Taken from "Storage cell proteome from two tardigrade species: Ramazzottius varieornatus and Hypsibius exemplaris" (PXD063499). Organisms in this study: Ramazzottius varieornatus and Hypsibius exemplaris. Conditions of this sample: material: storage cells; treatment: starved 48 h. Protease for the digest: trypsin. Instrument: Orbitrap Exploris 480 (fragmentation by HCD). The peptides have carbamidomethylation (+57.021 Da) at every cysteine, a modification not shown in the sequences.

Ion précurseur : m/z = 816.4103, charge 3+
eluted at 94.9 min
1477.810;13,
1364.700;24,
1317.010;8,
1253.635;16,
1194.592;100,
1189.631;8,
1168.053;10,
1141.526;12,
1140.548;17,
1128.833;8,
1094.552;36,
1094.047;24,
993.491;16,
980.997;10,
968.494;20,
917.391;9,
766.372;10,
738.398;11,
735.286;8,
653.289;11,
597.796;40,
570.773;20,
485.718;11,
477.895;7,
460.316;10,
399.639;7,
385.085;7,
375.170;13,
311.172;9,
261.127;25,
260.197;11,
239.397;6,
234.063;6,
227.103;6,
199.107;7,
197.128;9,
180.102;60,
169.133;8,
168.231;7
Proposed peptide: LM(ox)NIDTEHLGIPETEYDSIIK
Match probability: 0.90
Molecular formula: C107H171N25O38S; Theoretical neutral mass: 2446.1938 Da; Precursor error: +6.3 ppm; Explained intensity: 65%; Cleavages seen: 10 of 20; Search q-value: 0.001; Protein's organism: Ramazzottius varieornatus; Precursor neutral mass: 2446.209 Da
Labelled peaks:
1477.810;13 <unassigned>,
1364.700;24 <y12>,
1317.010;8 <unassigned>,
1253.635;16 <b11>,
1194.592;100 <y10>,
1189.631;8 <unassigned>,
1168.053;10 <unassigned>,
1141.526;12 <unassigned>,
1140.548;17 <b10>,
1128.833;8 <unassigned>,
1094.552;36 <y19²⁺ iso1>,
1094.047;24 <y19²⁺>,
993.491;16 <unassigned>,
980.997;10 <unassigned>,
968.494;20 <y8>,
917.391;9 <unassigned>,
766.372;10 <unassigned>,
738.398;11 <y6>,
735.286;8 <internal PETEYD>,
653.289;11 <unassigned>,
597.796;40 <y10²⁺>,
570.773;20 <b10²⁺>,
485.718;11 <b8²⁺>,
477.895;7 <unassigned>,
460.316;10 <y4>,
399.639;7 <unassigned>,
385.085;7 <unassigned>,
375.170;13 <b3>,
311.172;9 <b3-CH4SO>,
261.127;25 <b2>,
260.197;11 <y2>,
239.397;6 <unassigned>,
234.063;6 <unassigned>,
227.103;6 <internal PE>,
199.107;7 <internal PE-CO>,
197.128;9 <b2-CH4SO>,
180.102;60 <unassigned>,
169.133;8 <unassigned>,
168.231;7 <unassigned>